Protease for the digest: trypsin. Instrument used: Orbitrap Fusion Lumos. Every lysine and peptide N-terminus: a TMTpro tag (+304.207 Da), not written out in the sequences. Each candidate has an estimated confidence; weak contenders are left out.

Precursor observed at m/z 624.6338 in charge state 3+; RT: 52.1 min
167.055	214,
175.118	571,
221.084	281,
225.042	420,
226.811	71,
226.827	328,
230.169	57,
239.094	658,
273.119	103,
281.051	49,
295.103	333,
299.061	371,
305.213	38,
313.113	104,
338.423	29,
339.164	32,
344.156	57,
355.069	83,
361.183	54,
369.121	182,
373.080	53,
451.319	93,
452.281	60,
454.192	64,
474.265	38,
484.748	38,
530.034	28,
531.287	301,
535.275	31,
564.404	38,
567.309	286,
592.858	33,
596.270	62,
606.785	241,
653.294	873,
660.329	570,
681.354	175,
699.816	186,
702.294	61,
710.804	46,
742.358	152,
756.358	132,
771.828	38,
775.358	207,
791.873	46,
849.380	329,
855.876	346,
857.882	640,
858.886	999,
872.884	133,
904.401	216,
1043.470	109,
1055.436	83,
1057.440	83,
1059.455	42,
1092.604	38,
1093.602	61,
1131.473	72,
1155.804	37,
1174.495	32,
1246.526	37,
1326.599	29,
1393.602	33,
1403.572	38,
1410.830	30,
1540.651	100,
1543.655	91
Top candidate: FDNMREDEGLADR
Confidence in the match: very high, 99%
Modified residues: only the fixed ones; Formula: C71[13C]7H123N21[15N]2O28S; Calculated monoisotopic mass: 1870.8804 Da; Precursor mass error: -0.5 ppm; Matched intensity: 42%; Order not shown by the fragments: M4-R5
Fragment ions:
y1: 175.118
y3: 361.183
y4: 474.265
y5: 531.287
y6: 660.329
y7: 775.358
y8: 904.401
y10 2+: 596.270
y11 2+: 653.294
y12 2+: 710.804
b1: 452.281
b2: 567.309
b3: 681.354
b5 2+: 484.748
b7 2+: 606.785
b9 2+: 699.816
b10 2+: 756.358
b11 2+: 791.873
b12 2+: 849.380
y2-NH3: 273.119
y3-NH3: 344.156
y9-NH3: 1043.470
y12-NH3: 1403.572
y12-NH3 2+: 702.294
tag ion: 305.213